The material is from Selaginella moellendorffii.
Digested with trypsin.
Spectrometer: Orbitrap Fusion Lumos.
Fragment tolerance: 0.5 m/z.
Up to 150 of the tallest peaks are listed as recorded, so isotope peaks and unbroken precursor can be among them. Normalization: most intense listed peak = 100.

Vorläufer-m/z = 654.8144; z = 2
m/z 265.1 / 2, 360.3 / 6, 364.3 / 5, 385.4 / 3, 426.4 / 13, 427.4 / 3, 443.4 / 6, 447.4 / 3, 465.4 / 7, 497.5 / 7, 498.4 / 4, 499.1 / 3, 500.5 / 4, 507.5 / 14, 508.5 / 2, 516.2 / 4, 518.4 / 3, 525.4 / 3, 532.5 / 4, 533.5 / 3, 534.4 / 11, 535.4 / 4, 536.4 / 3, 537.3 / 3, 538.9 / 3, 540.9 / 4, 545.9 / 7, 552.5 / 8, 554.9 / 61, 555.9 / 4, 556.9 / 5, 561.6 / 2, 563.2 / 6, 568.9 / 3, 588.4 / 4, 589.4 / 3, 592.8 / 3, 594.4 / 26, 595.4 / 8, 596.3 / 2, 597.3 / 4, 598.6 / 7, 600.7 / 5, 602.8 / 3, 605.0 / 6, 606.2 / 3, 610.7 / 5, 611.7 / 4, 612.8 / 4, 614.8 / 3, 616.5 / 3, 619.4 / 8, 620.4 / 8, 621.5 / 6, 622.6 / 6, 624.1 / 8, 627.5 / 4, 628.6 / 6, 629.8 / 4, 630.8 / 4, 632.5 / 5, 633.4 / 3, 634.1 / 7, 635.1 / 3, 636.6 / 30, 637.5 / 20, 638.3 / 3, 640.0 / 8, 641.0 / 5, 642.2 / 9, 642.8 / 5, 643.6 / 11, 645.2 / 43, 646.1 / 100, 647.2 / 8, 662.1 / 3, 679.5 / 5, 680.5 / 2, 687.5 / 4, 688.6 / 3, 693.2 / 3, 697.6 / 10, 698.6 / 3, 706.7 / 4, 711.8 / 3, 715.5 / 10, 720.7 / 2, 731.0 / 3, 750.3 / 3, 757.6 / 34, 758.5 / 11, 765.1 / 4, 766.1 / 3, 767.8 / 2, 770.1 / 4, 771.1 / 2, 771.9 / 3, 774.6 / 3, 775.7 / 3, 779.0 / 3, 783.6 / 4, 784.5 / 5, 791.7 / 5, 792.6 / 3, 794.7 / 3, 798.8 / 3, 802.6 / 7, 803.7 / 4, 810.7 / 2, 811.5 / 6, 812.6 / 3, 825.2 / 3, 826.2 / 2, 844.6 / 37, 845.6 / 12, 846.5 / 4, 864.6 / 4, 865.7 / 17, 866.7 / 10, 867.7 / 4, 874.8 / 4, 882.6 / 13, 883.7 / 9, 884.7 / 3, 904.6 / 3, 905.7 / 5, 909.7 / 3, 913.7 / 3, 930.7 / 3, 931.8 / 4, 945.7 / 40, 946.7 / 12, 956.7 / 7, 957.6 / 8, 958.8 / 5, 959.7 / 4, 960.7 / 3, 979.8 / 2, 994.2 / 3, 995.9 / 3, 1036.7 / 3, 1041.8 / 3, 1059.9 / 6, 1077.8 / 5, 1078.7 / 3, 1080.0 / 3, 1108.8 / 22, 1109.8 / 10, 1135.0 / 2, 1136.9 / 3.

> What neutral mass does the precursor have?
With 1.00728 as the proton mass, (m/z − 1.00728) × 2 = 1307.614 Da.

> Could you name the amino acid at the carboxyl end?
That is arginine (R).

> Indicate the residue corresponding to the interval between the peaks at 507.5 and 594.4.
The observed gap, 86.9, agrees with the residue mass of serine (S), 87.0.

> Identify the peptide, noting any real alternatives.
SLYTSYSFQGR - 99%

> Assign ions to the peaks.
360.3 -> y3; 507.5 -> y4; 594.4 -> y5; 757.6 -> y6; 844.6 -> y7; 945.7 -> y8; 1108.8 -> y9; 554.9 -> y9(2+); 364.3 -> b3; 465.4 -> b4; 552.5 -> b5; 715.5 -> b6; 802.6 -> b7; 447.4 -> b4-H2O; 534.4 -> b5-H2O; 697.6 -> b6-H2O; 646.1 -> prec-H2O(2+); 508.5 -> y4 isotope; 535.4 -> b5-H2O isotope; 595.4 -> y5 isotope; 698.6 -> b6-H2O isotope; 758.5 -> y6 isotope; 803.7 -> b7 isotope; 845.6 -> y7 isotope; 946.7 -> y8 isotope; 1109.8 -> y9 isotope

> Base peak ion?
m/z 646.1 = prec-H2O(2+); the whole peptide after loss of water.

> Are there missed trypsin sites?
No, none.

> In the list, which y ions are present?
y3, y4, y5, y6, y7, y8 and y9.